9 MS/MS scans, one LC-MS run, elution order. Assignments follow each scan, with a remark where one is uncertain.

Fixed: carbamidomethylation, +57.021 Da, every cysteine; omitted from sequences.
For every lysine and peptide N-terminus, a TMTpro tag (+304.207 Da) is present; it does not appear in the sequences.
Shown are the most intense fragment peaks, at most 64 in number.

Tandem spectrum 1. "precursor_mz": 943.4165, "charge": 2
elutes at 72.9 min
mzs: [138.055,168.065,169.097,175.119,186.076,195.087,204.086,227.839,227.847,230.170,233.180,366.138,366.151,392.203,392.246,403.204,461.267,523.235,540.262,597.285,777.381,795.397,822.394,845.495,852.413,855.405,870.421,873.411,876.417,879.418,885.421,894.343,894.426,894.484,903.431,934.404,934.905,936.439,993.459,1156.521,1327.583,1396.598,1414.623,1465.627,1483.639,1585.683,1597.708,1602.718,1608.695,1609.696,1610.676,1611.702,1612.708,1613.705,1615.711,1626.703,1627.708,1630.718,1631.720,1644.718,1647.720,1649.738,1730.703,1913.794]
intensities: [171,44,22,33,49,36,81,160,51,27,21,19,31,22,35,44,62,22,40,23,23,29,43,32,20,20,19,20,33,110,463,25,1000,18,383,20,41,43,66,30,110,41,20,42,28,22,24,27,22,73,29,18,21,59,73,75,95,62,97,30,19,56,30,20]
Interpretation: SS[+79.9663]GGGYGGGPAGGHGGNR, fair / S[+79.9663]SGGGYGGGPAGGHGGNR, speculative
The site of the modification is ambiguous.
Identified fragments, assuming the first: 169.097 -> internal-PA, 175.119 -> y1, 195.087 -> internal-GH, 366.151 -> internal-HGGN, 392.246 -> b1, 403.204 -> y4, 461.267 -> b2-H3PO4, 523.235 -> y5-NH3, 540.262 -> y5, 597.285 -> y6, 795.397 -> b6-H3PO4, 822.394 -> y9, 852.413 -> b7-H3PO4, 879.418 -> y10, 894.426 -> precursor-H3PO4++, 934.404 -> precursor-H2O++, 934.905 -> precursor-NH3++, 936.439 -> y11, 993.459 -> y12, 1156.521 -> y13, 1327.583 -> y16, 1396.598 -> y17-H3PO4, 1465.627 -> b14-H2O, 1483.639 -> b14

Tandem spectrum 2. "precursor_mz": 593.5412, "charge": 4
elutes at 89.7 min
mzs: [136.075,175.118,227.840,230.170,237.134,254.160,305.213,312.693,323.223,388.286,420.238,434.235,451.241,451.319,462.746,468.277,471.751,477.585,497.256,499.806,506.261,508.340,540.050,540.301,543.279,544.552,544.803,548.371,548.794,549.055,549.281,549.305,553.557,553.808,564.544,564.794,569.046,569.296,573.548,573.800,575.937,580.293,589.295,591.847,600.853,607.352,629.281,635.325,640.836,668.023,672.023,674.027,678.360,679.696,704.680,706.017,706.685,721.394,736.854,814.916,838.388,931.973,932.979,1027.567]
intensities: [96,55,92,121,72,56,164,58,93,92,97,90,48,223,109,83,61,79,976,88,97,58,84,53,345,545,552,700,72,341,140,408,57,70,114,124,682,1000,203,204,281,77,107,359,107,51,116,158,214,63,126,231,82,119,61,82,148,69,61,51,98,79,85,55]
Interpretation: YRNEGS[+79.9663]PSPRQS[+79.9663]PK, good / YRNEGS[+79.9663]PS[+79.9663]PRQSPK, speculative
The site of the modification is ambiguous.
Identified fragments, assuming the first: 136.075 -> immonium Y, 305.213 -> cleaved tag, 312.693 -> b2++, 434.235 -> b4++, 451.319 -> y1, 462.746 -> b5++, 468.277 -> b1, 497.256 -> b6-H3PO4++, 499.806 -> y6-H3PO4++, 548.371 -> y2, 548.794 -> y6++, 569.046 -> precursor-H3PO4++++, 569.296 -> precursor-H3PO4++++ M+1, 591.847 -> y8-H3PO4++, 607.352 -> b2-NH3, 629.281 -> b8-H2O++, 640.836 -> y8++, 721.394 -> b3-NH3

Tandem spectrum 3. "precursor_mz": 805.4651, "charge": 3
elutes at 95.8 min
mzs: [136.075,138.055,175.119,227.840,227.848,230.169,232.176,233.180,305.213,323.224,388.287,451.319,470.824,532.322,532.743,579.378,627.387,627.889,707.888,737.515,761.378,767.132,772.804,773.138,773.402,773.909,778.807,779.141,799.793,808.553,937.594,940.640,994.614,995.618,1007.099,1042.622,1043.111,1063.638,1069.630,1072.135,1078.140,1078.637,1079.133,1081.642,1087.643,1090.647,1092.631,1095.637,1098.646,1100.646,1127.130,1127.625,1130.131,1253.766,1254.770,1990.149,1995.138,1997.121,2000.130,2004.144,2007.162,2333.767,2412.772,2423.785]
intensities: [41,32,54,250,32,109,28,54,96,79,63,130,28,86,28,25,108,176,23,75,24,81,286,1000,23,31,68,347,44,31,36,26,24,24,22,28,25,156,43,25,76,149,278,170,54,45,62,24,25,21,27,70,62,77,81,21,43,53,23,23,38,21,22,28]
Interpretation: KAEGS[+79.9663]PSEGKK, firm
Identified fragments: 305.213 -> cleaved tag, 451.319 -> y1, 470.824 -> y3++, 532.322 -> b5-H3PO4++, 627.387 -> y6++, 737.515 -> b1, 772.804 -> precursor-H3PO4+++, 799.793 -> precursor-NH3+++, 808.553 -> b2, 937.594 -> b3, 940.640 -> y3, 994.614 -> b4, 995.618 -> b4 M+1, 1063.638 -> b5-H3PO4, 1253.766 -> y6, 1254.770 -> y6 M+1

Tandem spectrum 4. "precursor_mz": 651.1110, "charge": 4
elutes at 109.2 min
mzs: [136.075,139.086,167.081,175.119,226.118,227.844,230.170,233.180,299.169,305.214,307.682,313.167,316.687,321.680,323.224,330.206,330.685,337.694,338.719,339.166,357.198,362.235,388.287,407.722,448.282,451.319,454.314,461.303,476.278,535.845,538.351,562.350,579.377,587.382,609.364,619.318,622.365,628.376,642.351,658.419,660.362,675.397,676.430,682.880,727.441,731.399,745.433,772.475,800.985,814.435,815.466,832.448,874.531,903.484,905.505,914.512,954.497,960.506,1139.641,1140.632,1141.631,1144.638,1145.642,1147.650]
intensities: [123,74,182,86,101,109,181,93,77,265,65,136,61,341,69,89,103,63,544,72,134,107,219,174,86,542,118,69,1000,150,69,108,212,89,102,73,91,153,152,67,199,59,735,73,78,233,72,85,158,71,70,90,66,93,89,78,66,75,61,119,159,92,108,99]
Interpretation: GNPSATAGPKAS[+79.9663]PTPQK, good
Identified fragments: 226.118 -> internal-PQ, 305.214 -> cleaved tag, 330.206 -> y3-NH3++, 338.719 -> y3++, 362.235 -> b1, 448.282 -> a2, 451.319 -> y1, 476.278 -> b2, 562.350 -> y2-NH3, 579.377 -> y2, 587.382 -> internal-GPK, 642.351 -> b4-H2O, 658.419 -> y3-H2O, 660.362 -> b4, 676.430 -> y3, 731.399 -> b5, 745.433 -> b10++, 772.475 -> y9-H3PO4++, 800.985 -> y10-H3PO4++, 814.435 -> b6-H2O, 815.466 -> b12-H3PO4++, 832.448 -> b6, 874.531 -> y5, 903.484 -> b7, 914.512 -> b14-H3PO4++, 954.497 -> b14-H2O++, 960.506 -> b8

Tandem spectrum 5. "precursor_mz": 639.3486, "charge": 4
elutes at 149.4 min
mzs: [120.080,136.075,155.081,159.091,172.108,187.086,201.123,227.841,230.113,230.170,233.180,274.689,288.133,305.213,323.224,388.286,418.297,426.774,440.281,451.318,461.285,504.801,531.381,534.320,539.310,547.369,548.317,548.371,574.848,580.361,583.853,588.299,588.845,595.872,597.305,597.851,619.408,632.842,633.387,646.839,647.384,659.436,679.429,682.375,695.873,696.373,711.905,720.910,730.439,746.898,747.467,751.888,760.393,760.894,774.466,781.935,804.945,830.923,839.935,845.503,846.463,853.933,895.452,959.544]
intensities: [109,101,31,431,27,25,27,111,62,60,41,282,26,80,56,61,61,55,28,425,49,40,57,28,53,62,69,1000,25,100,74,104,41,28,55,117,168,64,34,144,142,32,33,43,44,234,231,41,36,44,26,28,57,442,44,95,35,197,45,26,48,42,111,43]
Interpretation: KDS[+79.9663]SSVVEWTQAPK, good / KDSS[+79.9663]SVVEWTQAPK, speculative
The site of the modification is ambiguous.
Identified fragments, assuming the first: 159.091 -> immonium W, 230.113 -> internal-TQ, 274.689 -> y2++, 288.133 -> internal-WT, 305.213 -> cleaved tag, 426.774 -> b2++, 451.318 -> y1, 461.285 -> b3-H3PO4++, 504.801 -> b4-H3PO4++, 548.317 -> b5-H3PO4++, 548.371 -> y2, 588.299 -> b5-H2O++, 597.305 -> b5++, 597.851 -> b6-H3PO4++, 619.408 -> y3, 646.839 -> b6++, 647.384 -> b7-H3PO4++, 696.373 -> b7++, 711.905 -> b8-H3PO4++, 730.439 -> y4-NH3, 747.467 -> y4, 751.888 -> b8-H2O++, 760.894 -> b8++, 804.945 -> b9-H3PO4++, 853.933 -> b9++, 895.452 -> b10-H2O++

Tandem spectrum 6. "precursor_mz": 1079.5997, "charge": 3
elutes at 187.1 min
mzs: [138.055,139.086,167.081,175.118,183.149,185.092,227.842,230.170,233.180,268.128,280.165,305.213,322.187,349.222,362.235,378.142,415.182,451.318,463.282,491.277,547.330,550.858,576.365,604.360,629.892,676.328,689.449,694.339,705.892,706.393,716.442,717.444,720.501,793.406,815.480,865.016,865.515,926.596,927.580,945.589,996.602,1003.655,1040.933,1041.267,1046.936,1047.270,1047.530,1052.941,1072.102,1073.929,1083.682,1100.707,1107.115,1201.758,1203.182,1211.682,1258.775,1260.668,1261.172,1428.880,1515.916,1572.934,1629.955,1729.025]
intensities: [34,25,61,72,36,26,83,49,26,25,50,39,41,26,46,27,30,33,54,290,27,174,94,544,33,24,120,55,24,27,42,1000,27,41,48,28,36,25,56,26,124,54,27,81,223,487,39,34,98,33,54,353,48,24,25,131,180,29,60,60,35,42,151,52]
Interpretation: GELIPIS[+79.9663]PSTEVGGSGIGTPPSVLKR, firm
Identified fragments: 167.081 -> internal-PS-H2O, 175.118 -> y1, 185.092 -> internal-PS, 305.213 -> cleaved tag, 362.235 -> b1, 378.142 -> internal-PIS[+79.9663], 415.182 -> internal-PSTE, 463.282 -> a2, 491.277 -> b2, 550.858 -> y7++, 576.365 -> a3, 604.360 -> b3, 629.892 -> y9++, 689.449 -> a4, 717.444 -> b4, 720.501 -> y3, 815.480 -> y14++, 865.016 -> y15++, 865.515 -> y15++ M+1, 926.596 -> internal-PPSVLK, 927.580 -> b6, 996.602 -> b7-H3PO4, 1003.655 -> y6, 1046.936 -> precursor-H3PO4+++, 1047.270 -> precursor-H3PO4+++ M+1, 1072.102 -> y19++, 1083.682 -> y7-NH3, 1100.707 -> y7, 1201.758 -> y8, 1211.682 -> y22-H3PO4++, 1258.775 -> y9, 1260.668 -> y22++, 1261.172 -> y22++ M+1, 1428.880 -> y11, 1515.916 -> y12, 1572.934 -> y13, 1629.955 -> y14, 1729.025 -> y15

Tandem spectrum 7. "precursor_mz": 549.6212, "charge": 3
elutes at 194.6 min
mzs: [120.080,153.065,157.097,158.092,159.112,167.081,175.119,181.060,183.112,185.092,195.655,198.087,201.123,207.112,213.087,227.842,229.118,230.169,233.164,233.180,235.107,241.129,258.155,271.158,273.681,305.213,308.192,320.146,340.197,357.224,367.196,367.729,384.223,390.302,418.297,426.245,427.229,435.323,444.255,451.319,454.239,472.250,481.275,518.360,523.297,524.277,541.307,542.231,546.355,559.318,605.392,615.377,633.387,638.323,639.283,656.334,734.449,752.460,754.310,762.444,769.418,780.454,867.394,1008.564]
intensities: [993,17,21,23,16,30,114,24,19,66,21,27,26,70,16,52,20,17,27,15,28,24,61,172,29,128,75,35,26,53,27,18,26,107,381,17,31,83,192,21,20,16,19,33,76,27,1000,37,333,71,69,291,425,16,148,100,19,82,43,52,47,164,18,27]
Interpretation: LQSFLDPSVT[+79.9663]R, good
Identified fragments: 120.080 -> immonium F, 157.097 -> internal-PS-CO, 158.092 -> y1-NH3, 167.081 -> internal-PS-H2O, 175.119 -> y1, 185.092 -> internal-PS, 201.123 -> internal-LD-CO, 207.112 -> internal-SF-CO, 213.087 -> internal-DP, 229.118 -> internal-LD, 235.107 -> internal-SF, 258.155 -> y2-H3PO4, 271.158 -> y5-H3PO4++, 305.213 -> cleaved tag, 320.146 -> y5++, 357.224 -> y3-H3PO4, 390.302 -> a1, 418.297 -> b1, 444.255 -> y4-H3PO4, 518.360 -> a2, 541.307 -> y5-H3PO4, 542.231 -> y4, 546.355 -> b2, 605.392 -> a3, 615.377 -> b3-H2O, 633.387 -> b3, 639.283 -> y5, 656.334 -> y6-H3PO4, 752.460 -> a4, 754.310 -> y6, 762.444 -> b4-H2O, 769.418 -> y7-H3PO4, 780.454 -> b4, 867.394 -> y7, 1008.564 -> b6

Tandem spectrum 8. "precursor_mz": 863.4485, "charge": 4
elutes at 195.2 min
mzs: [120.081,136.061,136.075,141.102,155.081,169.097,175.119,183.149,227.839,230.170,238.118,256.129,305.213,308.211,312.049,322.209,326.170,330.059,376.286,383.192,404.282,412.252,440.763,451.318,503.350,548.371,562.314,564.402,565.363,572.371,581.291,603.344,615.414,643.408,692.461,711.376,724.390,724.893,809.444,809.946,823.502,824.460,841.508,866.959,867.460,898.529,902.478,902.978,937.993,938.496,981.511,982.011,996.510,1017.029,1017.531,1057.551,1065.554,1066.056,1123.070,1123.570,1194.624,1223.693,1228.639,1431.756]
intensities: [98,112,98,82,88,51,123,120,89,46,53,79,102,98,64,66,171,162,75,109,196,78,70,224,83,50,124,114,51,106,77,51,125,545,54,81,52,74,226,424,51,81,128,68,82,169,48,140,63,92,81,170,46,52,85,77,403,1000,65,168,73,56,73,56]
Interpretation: VVS[+79.9663]APTGPLDPASAADGLPRPWSPPPTGSLR, firm
Identified fragments: 175.119 -> y1, 238.118 -> internal-PTG-H2O, 256.129 -> internal-PTG, 305.213 -> cleaved tag, 326.170 -> internal-PLD, 376.286 -> a1, 383.192 -> internal-GPLD, 404.282 -> b1, 503.350 -> b2, 572.371 -> b3-H3PO4, 581.291 -> internal-PTGPLD, 643.408 -> b4-H3PO4, 724.390 -> y13++, 724.893 -> y13++ M+1, 809.444 -> y15++, 809.946 -> y15++ M+1, 824.460 -> y8, 841.508 -> b6-H3PO4, 866.959 -> y16++, 867.460 -> y16++ M+1, 898.529 -> b7-H3PO4, 902.478 -> y17++, 937.993 -> y18++, 938.496 -> y18++ M+1, 981.511 -> y19++, 982.011 -> y19++ M+1, 996.510 -> b7, 1017.029 -> y20++, 1017.531 -> y20++ M+1, 1065.554 -> y21++, 1066.056 -> y21++ M+1, 1123.070 -> y22++, 1123.570 -> y22++ M+1, 1194.624 -> y11, 1223.693 -> b10-H3PO4

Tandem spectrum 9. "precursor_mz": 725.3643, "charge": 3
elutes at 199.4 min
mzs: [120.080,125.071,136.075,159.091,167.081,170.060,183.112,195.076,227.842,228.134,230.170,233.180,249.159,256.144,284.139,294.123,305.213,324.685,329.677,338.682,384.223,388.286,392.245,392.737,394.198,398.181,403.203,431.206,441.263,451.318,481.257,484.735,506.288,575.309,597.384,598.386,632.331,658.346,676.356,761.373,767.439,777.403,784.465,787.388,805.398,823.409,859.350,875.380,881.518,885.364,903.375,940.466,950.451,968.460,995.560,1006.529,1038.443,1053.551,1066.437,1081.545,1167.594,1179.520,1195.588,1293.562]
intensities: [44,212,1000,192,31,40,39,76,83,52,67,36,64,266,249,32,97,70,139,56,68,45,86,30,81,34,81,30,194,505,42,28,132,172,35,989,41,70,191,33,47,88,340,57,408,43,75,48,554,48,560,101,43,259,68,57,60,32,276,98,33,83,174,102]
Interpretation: SNS[+79.9663]TEYLNPWFK, good
Identified fragments: 120.080 -> immonium F, 136.075 -> immonium Y, 159.091 -> immonium W, 228.134 -> internal-LN, 256.144 -> internal-PW-CO, 284.139 -> internal-PW, 305.213 -> cleaved tag, 384.223 -> y3-NH3++, 392.245 -> b1, 392.737 -> y3++, 398.181 -> internal-NPW, 431.206 -> internal-PWF, 441.263 -> y4++, 451.318 -> y1, 506.288 -> b2, 575.309 -> b3-H3PO4, 598.386 -> y2, 676.356 -> b4-H3PO4, 767.439 -> y3-NH3, 784.465 -> y3, 805.398 -> b5-H3PO4, 875.380 -> a5, 881.518 -> y4, 885.364 -> b5-H2O, 903.375 -> b5, 968.460 -> b6-H3PO4, 995.560 -> y5, 1038.443 -> a6, 1066.437 -> b6, 1081.545 -> b7-H3PO4, 1179.520 -> b7, 1195.588 -> b8-H3PO4, 1293.562 -> b8

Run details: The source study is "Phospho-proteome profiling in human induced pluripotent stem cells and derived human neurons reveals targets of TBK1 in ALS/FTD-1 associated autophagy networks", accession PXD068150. Species sampled: Homo sapiens. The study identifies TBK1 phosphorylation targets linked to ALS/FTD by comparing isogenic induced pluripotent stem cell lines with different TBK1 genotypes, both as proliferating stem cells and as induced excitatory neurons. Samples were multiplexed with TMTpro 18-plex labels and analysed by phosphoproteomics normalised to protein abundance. The sample: method: TMTpro 18-plex, Orbitrap HCD MS2. The digestion used trypsin. Fragmentation was done with HCD.